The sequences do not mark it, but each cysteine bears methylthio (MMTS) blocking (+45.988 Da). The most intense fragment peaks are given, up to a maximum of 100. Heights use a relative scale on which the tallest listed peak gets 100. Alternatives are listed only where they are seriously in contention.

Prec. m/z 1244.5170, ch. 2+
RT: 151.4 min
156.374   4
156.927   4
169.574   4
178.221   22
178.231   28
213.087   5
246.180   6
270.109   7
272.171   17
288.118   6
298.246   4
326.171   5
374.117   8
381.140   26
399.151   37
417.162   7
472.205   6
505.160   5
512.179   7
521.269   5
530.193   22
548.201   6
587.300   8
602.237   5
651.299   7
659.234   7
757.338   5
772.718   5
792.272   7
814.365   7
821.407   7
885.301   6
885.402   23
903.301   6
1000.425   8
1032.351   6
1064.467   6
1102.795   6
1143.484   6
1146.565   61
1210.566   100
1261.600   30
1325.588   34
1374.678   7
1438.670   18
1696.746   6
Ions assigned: 246.180 [y2]; 651.299 [y5]; 814.365 [y6]; 885.402 [y7]; 1000.425 [y8]; 1210.566 [y10]; 1325.588 [y11]; 1438.670 [y12]; 1696.746 [y14]; 288.118 [b3]; 417.162 [b4]; 548.201 [b5]; 792.272 [b7]; 587.300 [y5-CH4SO]; 1146.565 [y10-CH4SO]; 1374.678 [y12-CH4SO]; 270.109 [b3-H2O]; 399.151 [b4-H2O]; 530.193 [b5-H2O]; 659.234 [b6-H2O]; 903.301 [b8-H2O]; 1032.351 [b9-H2O]; 213.087 [DP internal]; 326.171 [LDP internal]; 374.117 [EDE internal]; 505.160 [EMED internal]
Sequence: EGTEMEDEELDPLDAYM(ox)EEVK, probability 0.99
Error: +0.1 ppm | Intensity explained: 67% | Backbone bonds with an ion: 12 of 20 | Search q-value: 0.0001 | Stretches of unproven order: E1-T3, E6-D7, P12-L13, M17-E19, V20-K21

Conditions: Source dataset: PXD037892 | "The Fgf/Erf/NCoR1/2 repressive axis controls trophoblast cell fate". Source organism: Mus musculus. Conditions of this sample: strain: TSGFP trophoblast stem cell line; material: trophoblast stem cells; genotype: Tbl1x-3xFlag overexpression; treatment: PD0325901; dose: 3 µM; extract: anti-FLAG co-immunoprecipitation of nuclear extract, on-bead digest; method: Orbitrap Fusion Lumos. Digested with trypsin. MS2 fragmentation method: HCD.